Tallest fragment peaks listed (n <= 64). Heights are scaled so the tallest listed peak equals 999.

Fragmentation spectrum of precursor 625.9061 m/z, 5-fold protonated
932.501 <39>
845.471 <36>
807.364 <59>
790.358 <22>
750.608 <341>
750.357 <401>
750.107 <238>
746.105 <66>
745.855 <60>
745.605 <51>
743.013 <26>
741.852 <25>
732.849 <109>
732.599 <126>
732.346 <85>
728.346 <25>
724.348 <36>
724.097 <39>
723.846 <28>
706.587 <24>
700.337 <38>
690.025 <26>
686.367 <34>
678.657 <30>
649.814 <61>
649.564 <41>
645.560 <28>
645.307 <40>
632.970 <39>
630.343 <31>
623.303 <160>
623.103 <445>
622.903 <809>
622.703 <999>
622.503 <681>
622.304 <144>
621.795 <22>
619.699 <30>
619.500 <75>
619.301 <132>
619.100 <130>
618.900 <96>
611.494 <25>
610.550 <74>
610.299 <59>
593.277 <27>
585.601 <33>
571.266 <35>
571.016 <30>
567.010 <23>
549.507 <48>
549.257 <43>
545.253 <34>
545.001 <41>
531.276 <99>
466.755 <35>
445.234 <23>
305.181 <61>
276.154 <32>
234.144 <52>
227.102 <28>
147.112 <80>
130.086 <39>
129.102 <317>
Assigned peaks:
622.70 → precursor-NH3⁵⁺ isotope
622.90 → precursor-NH3⁵⁺ 2nd isotope
622.50 → precursor-NH3⁵⁺
623.10 → precursor-NH3⁵⁺ 3rd isotope
129.10 → y(1)-H2O
622.30 → precursor-H2O⁵⁺
531.28 → y(5)
147.11 → y(1)
305.18 → y(3)
234.14 → y(2)
130.09 → y(1)-NH3
932.50 → y(9)
845.47 → y(8)
466.76 → y(9)²⁺
686.37 → y(13)²⁺
585.60 → b(16)³⁺
630.34 → y(6)
Sequences that fit:
* KAEGEREEEGRAEAPDKSSHSSKVPEASK (confidence 90%)
PTMs: none
Theoretical neutral mass: 3124.5021 Da
Precursor mass error: -2.6 ppm
Matched intensity: 55%
Cleavages seen: 8 of 28
Source protein: Microtubule-associated protein 1A (MAP1A, P78559)
Location: 1911-1939
Taxon: Homo sapiens

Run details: Taxon: Homo sapiens. Conditions of this sample: method: strong cation exchange fractionation; extract: strong cation exchange peptide fraction; fraction: SCX fraction X. The protease used was trypsin. For these spectra the fragmentation method was HCD.